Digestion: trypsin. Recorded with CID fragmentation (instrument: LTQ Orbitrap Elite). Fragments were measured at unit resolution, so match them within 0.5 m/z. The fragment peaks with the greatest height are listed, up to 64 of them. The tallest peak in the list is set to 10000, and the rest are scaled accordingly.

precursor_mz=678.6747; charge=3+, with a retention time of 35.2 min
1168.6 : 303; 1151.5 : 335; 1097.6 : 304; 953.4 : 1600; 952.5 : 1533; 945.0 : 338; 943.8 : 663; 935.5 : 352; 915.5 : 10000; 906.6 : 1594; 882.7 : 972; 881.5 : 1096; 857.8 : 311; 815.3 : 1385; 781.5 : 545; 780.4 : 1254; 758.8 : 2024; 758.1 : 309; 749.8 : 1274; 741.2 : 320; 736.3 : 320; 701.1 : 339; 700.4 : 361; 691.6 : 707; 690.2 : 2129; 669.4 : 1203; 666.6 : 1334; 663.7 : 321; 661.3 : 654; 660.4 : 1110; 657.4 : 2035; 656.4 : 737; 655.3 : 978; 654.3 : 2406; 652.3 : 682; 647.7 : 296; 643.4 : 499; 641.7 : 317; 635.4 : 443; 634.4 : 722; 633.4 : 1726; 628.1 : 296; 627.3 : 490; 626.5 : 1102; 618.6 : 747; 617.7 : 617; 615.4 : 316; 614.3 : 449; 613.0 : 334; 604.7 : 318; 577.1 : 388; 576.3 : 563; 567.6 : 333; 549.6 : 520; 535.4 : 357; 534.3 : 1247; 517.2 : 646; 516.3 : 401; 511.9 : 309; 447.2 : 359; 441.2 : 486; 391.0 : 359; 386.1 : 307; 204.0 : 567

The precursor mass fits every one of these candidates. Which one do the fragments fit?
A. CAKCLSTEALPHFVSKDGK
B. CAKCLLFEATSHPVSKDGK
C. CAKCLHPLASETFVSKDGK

Final answer: C, CAKCLHPLASETFVSKDGK.

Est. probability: 0.99
Peak annotations: y4 = 447.2 | y5 = 534.3 | y6 = 633.4 | y7 = 780.4 | y8 = 881.5 | y8^2+ = 441.2 | y10 = 1097.6 | y11 = 1168.6 | y13^2+ = 690.2 | y14^2+ = 758.8 | y15^2+ = 815.3 | b17^2+ = 915.5 | y5-H2O = 516.3 | y5 isotope = 535.4 | y6 isotope = 634.4 | y7 isotope = 781.5